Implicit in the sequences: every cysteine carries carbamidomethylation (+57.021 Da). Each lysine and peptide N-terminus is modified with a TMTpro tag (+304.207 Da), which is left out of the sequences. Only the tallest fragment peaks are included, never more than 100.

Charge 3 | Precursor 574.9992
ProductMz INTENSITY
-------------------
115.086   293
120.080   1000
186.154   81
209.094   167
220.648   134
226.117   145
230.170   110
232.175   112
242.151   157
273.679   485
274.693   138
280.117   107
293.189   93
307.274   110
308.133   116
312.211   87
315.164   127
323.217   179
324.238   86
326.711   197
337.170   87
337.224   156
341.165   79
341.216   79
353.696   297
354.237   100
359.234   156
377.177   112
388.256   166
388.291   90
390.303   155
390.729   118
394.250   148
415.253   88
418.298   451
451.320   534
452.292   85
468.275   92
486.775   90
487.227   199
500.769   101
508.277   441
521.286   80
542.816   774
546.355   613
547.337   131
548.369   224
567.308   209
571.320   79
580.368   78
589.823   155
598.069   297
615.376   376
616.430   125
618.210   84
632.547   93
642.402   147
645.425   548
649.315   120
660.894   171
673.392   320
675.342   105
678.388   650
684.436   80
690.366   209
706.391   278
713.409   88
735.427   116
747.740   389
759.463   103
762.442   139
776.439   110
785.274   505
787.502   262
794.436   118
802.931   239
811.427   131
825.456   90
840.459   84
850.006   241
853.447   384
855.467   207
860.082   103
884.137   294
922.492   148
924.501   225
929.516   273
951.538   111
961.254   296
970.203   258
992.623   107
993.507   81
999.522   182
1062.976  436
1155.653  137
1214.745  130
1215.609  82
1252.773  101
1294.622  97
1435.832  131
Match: LQCFPQPPK (prob. 99%)
Modifications: only the fixed ones; Elemental formula: C67[13C]14H129N15[15N]4O19S; Calculated mass: 1721.9784 Da; Precursor mass error: -1.5 ppm; Share of listed intensity explained: 26%; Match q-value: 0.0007; Measured neutral mass: 1721.976 Da
Assigned peaks:
  120.080 imm. F
  274.693 y2²⁺
  323.217 y3²⁺
  390.303 a1
  418.298 b1
  451.320 y1
  546.355 b2
  548.369 y2
  645.425 y3
  678.388 a3
  706.391 b3
  825.456 a4
  853.447 b4

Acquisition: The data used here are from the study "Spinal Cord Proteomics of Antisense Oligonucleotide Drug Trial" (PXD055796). Derived from Homo sapiens. Sample details: run type: fraction series; material: spinal cord tissue; extract: high-pH reversed-phase peptide fraction; fraction: 23. The sample was digested using trypsin. Setup: Orbitrap Astral, HCD.